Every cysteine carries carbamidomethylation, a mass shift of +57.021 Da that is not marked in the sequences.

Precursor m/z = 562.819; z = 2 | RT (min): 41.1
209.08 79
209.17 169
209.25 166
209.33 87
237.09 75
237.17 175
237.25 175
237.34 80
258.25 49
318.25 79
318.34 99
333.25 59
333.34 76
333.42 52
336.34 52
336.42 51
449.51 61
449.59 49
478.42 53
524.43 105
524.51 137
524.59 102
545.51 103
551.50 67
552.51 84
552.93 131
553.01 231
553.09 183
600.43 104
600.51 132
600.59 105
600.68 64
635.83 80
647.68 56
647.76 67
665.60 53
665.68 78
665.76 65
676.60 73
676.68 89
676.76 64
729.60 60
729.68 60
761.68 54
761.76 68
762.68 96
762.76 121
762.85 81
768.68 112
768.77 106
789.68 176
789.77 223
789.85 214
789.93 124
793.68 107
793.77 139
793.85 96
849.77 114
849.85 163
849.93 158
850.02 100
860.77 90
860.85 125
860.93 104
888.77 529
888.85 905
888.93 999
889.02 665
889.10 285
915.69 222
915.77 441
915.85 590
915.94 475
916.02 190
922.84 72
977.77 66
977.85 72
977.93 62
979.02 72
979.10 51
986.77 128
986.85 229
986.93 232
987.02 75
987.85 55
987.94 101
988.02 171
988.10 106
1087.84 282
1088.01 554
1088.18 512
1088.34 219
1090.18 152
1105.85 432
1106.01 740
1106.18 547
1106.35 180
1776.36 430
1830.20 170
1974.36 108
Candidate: HVVIVVSDEK
Estimated probability: 80%
Measured neutral mass: 1123.623 Da
Fragment assignments:
888.93	y8+
789.77	y7+
237.25	b2+
209.25	a2+
849.85	b8+
318.34	b3-H2O+
676.68	y6+
647.76	b6+
449.51	b4+
478.42	y4+
336.34	b3+

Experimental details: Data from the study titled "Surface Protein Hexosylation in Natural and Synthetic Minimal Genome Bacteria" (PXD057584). Species in the dataset: Mycoplasmoides genitalium G37 and Mycoplasma mycoides subsp. capri str. GM12. Experimental condition: strain: JCVI-Syn3A; material: membrane-enriched cell fraction; genotype: synthetic minimal genome; medium: SP4 medium with 3 mg/mL maltose; time: stationary phase; extract: trypsin/Lys-C digest, C18 cleanup. Proteins were proteolysed with trypsin. Spectra from LTQ Orbitrap Velos Pro. Low-resolution MS/MS; allow 0.5 m/z on fragment masses.